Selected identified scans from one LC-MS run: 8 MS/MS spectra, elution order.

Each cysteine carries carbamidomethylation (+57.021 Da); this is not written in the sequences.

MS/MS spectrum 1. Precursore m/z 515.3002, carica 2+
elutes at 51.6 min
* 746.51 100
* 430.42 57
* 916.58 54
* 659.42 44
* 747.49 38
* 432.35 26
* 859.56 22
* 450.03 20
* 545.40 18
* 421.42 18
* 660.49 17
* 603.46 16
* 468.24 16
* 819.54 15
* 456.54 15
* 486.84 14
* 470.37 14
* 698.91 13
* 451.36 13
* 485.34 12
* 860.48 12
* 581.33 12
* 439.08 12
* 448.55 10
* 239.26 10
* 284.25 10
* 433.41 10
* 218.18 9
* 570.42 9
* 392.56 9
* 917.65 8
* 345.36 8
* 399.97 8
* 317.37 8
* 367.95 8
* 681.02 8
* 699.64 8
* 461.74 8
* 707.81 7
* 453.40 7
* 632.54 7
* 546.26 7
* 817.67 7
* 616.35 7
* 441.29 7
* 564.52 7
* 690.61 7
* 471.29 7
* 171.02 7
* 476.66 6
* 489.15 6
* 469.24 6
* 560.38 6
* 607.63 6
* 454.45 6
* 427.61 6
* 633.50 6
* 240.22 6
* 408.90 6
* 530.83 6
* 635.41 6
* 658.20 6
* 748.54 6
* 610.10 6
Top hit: LGLSNLDVAK (0.99)
Assigned peaks: 218.18 (y2) | 284.25 (b3) | 317.37 (y3) | 430.42 (y8 2+) | 432.35 (y4) | 433.41 (y4 isotope) | 468.24 (b5-NH3) | 469.24 (b5-NH3 isotope) | 485.34 (b5) | 545.40 (y5) | 546.26 (y5 isotope) | 570.42 (a6) | 581.33 (b6-NH3) | 659.42 (y6) | 660.49 (y6 isotope) | 746.51 (y7) | 747.49 (y7 isotope) | 859.56 (y8) | 860.48 (y8 isotope) | 916.58 (y9) | 917.65 (y9 isotope)

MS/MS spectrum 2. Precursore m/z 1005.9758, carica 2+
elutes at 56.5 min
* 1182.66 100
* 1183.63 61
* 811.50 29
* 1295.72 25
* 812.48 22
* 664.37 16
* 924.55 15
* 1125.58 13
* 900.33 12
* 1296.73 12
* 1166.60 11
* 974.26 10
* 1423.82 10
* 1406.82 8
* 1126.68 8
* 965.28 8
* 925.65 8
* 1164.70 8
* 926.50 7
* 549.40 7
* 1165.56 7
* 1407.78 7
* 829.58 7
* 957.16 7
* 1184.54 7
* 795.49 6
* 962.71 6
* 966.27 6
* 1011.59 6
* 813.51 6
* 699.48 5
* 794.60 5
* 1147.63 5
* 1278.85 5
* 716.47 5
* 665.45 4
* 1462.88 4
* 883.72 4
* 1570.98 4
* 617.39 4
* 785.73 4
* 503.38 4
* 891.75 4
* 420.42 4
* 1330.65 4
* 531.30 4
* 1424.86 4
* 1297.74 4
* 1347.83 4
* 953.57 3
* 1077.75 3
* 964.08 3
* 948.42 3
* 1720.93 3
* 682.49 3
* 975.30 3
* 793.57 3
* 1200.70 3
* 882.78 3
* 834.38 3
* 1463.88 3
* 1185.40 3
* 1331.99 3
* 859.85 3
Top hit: VLNNM(+15.99)QIGNSLFDEEGSK (0.99)
Assigned peaks: 420.42 (y4) | 531.30 (y5-H2O) | 549.40 (y5) | 664.37 (y6) | 665.45 (y6 isotope) | 699.48 (b6-NH3) | 716.47 (b6) | 811.50 (y7 or b7-H2O) | 829.58 (b7) | 900.33 (y16 2+) | 924.55 (y8) | 925.65 (y8 isotope) | 1011.59 (y9) | 1125.58 (y10) | 1126.68 (y10 isotope) | 1164.70 (y11-H2O) | 1182.66 (y11) | 1183.63 (y11 isotope) | 1200.70 (b11) | 1295.72 (y12) | 1296.73 (y12 isotope) | 1347.83 (b12) | 1406.82 (y13-NH3) | 1407.78 (y13-NH3 isotope) | 1423.82 (y13) | 1424.86 (y13 isotope) | 1462.88 (b13) | 1463.88 (b13 isotope) | 1720.93 (b15)

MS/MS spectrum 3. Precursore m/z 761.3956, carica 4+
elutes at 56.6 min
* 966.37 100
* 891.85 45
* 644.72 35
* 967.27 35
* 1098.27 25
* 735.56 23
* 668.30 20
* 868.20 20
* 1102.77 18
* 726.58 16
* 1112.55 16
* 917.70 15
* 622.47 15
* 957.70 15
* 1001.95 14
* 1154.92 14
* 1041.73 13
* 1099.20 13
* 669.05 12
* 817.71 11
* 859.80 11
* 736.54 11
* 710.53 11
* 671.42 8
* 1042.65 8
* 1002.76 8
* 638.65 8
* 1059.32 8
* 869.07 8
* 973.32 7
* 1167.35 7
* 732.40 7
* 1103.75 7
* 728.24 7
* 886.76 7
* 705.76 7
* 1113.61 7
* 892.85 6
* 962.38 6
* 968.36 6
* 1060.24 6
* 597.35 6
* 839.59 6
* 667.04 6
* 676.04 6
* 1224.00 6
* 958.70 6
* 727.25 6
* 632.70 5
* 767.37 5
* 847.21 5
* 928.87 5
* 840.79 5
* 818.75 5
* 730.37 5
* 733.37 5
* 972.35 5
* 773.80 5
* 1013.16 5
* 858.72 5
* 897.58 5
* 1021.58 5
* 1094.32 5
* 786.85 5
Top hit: KIEPELESDAPVTSHDSSTNGLISFIKK (0.99)
Assigned peaks: 597.35 (b5) | 622.47 (y5) | 644.72 (y18 3+) | 668.30 (y19 3+) | 710.53 (b6) | 735.56 (y6) | 736.54 (y6 isotope) | 817.71 (y15 2+ or b15 2+) | 839.59 (b7) | 868.20 (y16 2+) | 891.85 (y25 3+) | 917.70 (y17 2+) | 966.37 (y18 2+ or b27 3+) | 1001.95 (y19 2+) | 1041.73 (b9) | 1042.65 (b9 isotope) | 1059.32 (y20 2+) | 1098.27 (b21 2+) | 1102.77 (y21 2+ or y10-H2O) | 1112.55 (b10) | 1113.61 (b10 isotope) | 1154.92 (b22 2+) | 1167.35 (y22 2+)

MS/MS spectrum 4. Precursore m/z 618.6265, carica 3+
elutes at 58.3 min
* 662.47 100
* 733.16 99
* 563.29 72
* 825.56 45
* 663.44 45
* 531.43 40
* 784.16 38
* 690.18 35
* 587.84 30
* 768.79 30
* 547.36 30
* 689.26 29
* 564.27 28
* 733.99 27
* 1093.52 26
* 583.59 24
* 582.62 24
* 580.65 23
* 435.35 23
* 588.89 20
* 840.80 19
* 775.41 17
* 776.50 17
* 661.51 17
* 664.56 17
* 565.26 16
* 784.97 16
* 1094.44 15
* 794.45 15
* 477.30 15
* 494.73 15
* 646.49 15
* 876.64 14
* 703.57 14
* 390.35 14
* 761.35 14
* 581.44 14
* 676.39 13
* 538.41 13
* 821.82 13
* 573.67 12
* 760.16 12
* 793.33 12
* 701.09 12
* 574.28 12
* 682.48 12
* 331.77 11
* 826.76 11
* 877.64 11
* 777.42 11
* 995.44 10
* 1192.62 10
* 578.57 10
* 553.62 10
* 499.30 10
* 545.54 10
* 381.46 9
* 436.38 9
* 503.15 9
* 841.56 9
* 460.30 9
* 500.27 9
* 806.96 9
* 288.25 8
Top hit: SIDVSCNDSDLVNFIR (0.90)
Assigned peaks: 288.25 (y2 or a3) | 381.46 (y6 2+) | 435.35 (y3) | 436.38 (y3 isotope) | 531.43 (y4-H2O) | 547.36 (b10 2+) | 662.47 (b6) | 663.44 (b6 isotope) | 784.16 (b14 2+) | 840.80 (b15 2+) | 876.64 (y7) | 1093.52 (b10) | 1094.44 (b10 isotope) | 1192.62 (y10)

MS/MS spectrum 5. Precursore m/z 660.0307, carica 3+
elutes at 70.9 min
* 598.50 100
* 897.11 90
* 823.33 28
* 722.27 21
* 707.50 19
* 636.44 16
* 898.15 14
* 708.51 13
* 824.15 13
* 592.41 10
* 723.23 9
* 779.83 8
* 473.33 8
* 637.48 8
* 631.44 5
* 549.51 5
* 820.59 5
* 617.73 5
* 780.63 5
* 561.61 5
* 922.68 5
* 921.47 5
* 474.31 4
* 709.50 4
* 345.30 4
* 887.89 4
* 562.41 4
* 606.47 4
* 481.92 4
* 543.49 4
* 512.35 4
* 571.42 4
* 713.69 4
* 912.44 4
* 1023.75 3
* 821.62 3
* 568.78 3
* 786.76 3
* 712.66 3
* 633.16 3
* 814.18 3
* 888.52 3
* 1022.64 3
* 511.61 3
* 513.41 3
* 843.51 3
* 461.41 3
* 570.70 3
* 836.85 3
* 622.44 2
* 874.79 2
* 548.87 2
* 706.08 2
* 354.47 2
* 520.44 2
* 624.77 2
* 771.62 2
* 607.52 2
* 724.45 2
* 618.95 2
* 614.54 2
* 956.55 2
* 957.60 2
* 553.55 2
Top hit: SVFSDHGLLTTIAYKLGR (0.99)
Assigned peaks: 345.30 (y3) | 473.33 (y4) | 592.41 (y16-H2O 3+ or y16-NH3 3+) | 598.50 (y16 3+) | 636.44 (y5) | 637.48 (y5 isotope) | 707.50 (y6) | 722.27 (y13 2+) | 779.83 (y14 2+) | 820.59 (y7) | 821.62 (y7 isotope) | 823.33 (y15 2+) | 843.51 (b8) | 956.55 (b9) | 1022.64 (y9)

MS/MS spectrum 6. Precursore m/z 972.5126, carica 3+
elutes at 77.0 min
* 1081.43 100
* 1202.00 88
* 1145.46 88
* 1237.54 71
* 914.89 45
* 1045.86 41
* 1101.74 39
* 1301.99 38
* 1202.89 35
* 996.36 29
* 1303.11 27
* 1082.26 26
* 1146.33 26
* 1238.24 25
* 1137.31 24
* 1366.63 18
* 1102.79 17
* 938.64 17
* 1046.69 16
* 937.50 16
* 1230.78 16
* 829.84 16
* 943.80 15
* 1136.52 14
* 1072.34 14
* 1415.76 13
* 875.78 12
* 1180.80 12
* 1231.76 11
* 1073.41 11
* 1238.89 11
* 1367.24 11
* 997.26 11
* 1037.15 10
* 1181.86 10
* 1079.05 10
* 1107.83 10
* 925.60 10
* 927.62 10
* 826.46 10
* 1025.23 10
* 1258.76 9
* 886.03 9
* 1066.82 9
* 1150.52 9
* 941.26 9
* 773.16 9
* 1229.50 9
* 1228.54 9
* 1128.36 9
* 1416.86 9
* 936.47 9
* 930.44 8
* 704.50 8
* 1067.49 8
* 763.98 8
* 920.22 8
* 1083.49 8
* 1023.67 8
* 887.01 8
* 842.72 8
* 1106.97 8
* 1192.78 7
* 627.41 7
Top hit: SPEEALQAVYGLIEGKEPSNVGTTKVAK (0.99)
Assigned peaks: 627.41 (b6) | 704.50 (y7) | 773.16 (y15 2+) | 826.46 (b8) | 829.84 (y16 2+) | 886.03 (y17 2+) | 914.89 (y18 2+) | 925.60 (b9) | 943.80 (y27 3+) | 996.36 (y19 2+) | 1045.86 (y20 2+) | 1081.43 (y21 2+) | 1101.74 (y11) | 1102.79 (y11 isotope) | 1106.97 (b21 2+) | 1145.46 (y22 2+ or b11) | 1192.78 (y23-H2O 2+) | 1202.00 (y23 2+) | 1230.78 (y12) | 1231.76 (y12 isotope) | 1237.54 (y24 2+) | 1258.76 (b12) | 1301.99 (y25 2+) | 1366.63 (y26 2+) | 1415.76 (y14) | 1416.86 (y14 isotope)

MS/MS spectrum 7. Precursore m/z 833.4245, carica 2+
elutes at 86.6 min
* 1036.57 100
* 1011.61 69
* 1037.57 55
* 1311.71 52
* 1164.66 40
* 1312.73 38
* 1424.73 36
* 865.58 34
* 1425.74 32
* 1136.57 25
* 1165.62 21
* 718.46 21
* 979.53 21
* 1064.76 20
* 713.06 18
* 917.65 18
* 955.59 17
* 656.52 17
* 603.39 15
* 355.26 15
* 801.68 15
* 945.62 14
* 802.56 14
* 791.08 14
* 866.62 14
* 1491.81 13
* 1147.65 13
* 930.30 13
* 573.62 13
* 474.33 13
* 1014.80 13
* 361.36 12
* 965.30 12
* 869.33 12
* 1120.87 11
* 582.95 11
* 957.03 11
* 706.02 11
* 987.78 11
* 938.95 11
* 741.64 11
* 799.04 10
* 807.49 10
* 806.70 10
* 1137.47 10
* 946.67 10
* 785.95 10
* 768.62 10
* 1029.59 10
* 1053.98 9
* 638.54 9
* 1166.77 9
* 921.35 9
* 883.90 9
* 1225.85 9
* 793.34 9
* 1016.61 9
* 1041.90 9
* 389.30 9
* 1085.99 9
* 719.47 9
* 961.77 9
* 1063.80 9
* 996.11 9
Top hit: LQIFQGNFDELWR (0.99)
Assigned peaks: 355.26 (b3) | 361.36 (y2) | 474.33 (y3) | 582.95 (y9 2+) | 603.39 (y4) | 656.52 (y10 2+) | 713.06 (y11 2+) | 718.46 (y5) | 719.47 (y5 isotope) | 865.58 (y6) | 866.62 (y6 isotope) | 979.53 (y7) | 1036.57 (y8) | 1037.57 (y8 isotope) | 1164.66 (y9) | 1165.62 (y9 isotope) | 1311.71 (y10) | 1312.73 (y10 isotope) | 1424.73 (y11) | 1425.74 (y11 isotope) | 1491.81 (b12)

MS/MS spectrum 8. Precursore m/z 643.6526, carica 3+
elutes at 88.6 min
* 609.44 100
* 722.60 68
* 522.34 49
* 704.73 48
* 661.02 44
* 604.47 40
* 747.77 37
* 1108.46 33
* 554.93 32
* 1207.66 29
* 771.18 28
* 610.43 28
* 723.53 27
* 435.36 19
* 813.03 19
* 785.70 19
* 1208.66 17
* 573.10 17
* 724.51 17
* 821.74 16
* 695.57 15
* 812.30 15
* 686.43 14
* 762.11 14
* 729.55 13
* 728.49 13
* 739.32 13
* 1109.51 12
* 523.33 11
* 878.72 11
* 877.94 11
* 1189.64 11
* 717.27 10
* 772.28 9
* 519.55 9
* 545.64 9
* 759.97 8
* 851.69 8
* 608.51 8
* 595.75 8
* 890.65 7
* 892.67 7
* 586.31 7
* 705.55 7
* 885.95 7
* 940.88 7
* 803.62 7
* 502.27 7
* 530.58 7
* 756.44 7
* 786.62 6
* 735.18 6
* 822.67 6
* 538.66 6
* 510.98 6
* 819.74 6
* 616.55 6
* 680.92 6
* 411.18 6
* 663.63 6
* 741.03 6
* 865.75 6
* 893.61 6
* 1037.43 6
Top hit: ISSTPECDFAVISSFIR (0.99)
Assigned peaks: 435.36 (y3) | 519.55 (b9 2+) | 522.34 (y4) | 523.33 (y4 isotope) | 554.93 (b10 2+) | 604.47 (b11 2+) | 609.44 (y5) | 610.43 (y5 isotope) | 661.02 (b12 2+) | 695.57 (b13-H2O 2+) | 704.73 (b13 2+) | 722.60 (y6 or y12 2+) | 747.77 (b14 2+) | 762.11 (y13-H2O 2+) | 771.18 (y13 2+) | 803.62 (y7-H2O) | 877.94 (b16 2+) | 892.67 (y8) | 1037.43 (b9) | 1108.46 (b10) | 1109.51 (b10 isotope) | 1189.64 (b11-H2O) | 1207.66 (b11) | 1208.66 (b11 isotope)

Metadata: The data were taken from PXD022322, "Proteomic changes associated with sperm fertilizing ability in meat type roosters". Species: Gallus gallus. Sample conditions: material: spermatozoa. Digestion was done with trypsin. Acquisition instrument: LTQ Orbitrap Velos. Fragments were measured at unit resolution, so match them within 0.5 m/z.